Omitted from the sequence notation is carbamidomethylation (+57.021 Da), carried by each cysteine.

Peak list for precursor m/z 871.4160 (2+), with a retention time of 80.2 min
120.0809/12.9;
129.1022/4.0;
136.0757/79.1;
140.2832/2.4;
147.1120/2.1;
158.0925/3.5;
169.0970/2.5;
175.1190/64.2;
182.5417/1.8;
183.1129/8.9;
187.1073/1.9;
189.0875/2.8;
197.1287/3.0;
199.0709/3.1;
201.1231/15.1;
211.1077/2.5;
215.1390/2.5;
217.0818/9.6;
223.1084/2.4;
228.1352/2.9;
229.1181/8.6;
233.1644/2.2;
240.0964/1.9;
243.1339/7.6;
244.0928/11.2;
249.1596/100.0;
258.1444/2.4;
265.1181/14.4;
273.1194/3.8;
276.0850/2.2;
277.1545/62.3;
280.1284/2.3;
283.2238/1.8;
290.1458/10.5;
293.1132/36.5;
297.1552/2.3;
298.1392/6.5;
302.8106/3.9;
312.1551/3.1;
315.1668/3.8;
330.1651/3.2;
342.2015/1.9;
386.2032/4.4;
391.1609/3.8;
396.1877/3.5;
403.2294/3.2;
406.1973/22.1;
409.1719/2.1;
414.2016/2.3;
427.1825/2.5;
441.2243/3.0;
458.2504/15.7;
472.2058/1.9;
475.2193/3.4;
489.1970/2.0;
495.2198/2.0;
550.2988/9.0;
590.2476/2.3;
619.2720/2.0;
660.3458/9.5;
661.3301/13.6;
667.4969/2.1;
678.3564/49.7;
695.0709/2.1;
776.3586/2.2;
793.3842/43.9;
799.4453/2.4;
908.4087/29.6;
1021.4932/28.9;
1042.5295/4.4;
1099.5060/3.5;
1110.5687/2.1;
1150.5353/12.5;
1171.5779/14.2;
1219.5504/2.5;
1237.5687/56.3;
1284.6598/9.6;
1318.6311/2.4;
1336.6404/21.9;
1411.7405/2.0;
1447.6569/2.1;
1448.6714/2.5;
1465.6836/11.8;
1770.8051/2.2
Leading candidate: IYEVSELDDQFIDR 99%
Mods: none; Elemental formula: C77H116N18O28; Theoretical neutral mass: 1740.8206 Da; Error: -1.8 ppm; Matched intensity: 85%; Cleavages seen: 12 of 13; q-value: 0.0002; Observed mass: 1740.817 Da
Annotation:
120.0809	imm(F)
136.0757	imm(Y)
158.0925	y1-NH3
169.0970	internal-VS-H2O
175.1190	y1
187.1073	internal-VS
189.0875	internal-SE-CO
199.0709	internal-SE-H2O
201.1231	internal-EV-CO
211.1077	internal-EV-H2O
215.1390	internal-EL-CO
217.0818	internal-SE
229.1181	internal-EV
243.1339	internal-EL
244.0928	internal-DQ
249.1596	a2
265.1181	internal-YE-CO
273.1194	y2-NH3
277.1545	b2
290.1458	y2
293.1132	internal-YE
312.1551	internal-SEL-H2O
330.1651	internal-SEL
386.2032	y3-NH3
391.1609	internal-DQF
403.2294	y3
406.1973	b3
472.2058	internal-LDDQ
550.2988	y4
660.3458	y5-H2O
661.3301	y5-NH3
678.3564	y5
776.3586	y6-NH3
793.3842	y6
908.4087	y7
1021.4932	y8
1150.5353	y9
1219.5504	y10-H2O
1237.5687	y10
1318.6311	y11-H2O
1336.6404	y11
1447.6569	y12-H2O
1448.6714	y12-H2O iso1
1465.6836	y12

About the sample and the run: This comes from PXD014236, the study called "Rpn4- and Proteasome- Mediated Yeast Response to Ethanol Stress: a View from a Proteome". This one is from Saccharomyces cerevisiae. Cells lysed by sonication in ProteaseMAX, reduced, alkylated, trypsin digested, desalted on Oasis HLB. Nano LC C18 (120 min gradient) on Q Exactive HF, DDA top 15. Proteolysis: trypsin. Mass spectrometer used: Q Exactive HF.